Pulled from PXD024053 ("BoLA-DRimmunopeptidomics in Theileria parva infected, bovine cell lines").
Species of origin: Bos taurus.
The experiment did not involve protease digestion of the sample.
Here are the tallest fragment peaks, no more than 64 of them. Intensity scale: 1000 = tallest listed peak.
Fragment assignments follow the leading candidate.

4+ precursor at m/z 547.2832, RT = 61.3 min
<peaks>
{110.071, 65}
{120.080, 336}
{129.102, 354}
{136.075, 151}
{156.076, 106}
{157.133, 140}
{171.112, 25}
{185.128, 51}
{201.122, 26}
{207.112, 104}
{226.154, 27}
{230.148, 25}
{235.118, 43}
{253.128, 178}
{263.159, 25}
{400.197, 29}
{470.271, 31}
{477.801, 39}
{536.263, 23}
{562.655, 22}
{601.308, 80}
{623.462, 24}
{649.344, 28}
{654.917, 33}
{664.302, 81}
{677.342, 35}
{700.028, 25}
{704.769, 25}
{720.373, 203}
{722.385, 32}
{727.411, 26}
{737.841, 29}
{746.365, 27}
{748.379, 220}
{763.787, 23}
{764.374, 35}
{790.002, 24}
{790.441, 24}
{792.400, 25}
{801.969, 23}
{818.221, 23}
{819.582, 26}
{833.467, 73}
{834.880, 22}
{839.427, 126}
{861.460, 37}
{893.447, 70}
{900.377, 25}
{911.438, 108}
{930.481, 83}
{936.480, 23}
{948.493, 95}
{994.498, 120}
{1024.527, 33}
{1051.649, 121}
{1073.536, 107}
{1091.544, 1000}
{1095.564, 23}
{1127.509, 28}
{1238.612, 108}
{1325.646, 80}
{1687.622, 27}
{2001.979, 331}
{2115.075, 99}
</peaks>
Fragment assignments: {"156.076": "y1", "253.128": "y2", "400.197": "y3", "664.302": "y5", "792.400": "y6", "893.447": "y7", "994.498": "y8", "1091.544": "y9", "1238.612": "y10", "1325.646": "y11", "2001.979": "y16", "2115.075": "y17", "185.128": "b2", "470.271": "b4", "601.308": "b5", "748.379": "b6", "861.460": "b7", "948.493": "b8", "1095.564": "b9", "235.118": "y2-18", "1073.536": "y9-18", "930.481": "b8-18", "157.133": "a2", "833.467": "a7", "201.122": "int(LS)", "230.148": "int(TK)", "110.071": "H immonium", "120.080": "F immonium", "136.075": "Y immonium"}
Top hit: ALERMFLSFPTTKTYFPH (confidence 0.99)
Mods: none
Calculated monoisotopic mass: 2185.1030 Da
Precursor error: +0.3 ppm
Bonds covered: 15 of 17
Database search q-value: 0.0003
Observed mass: 2185.104 Da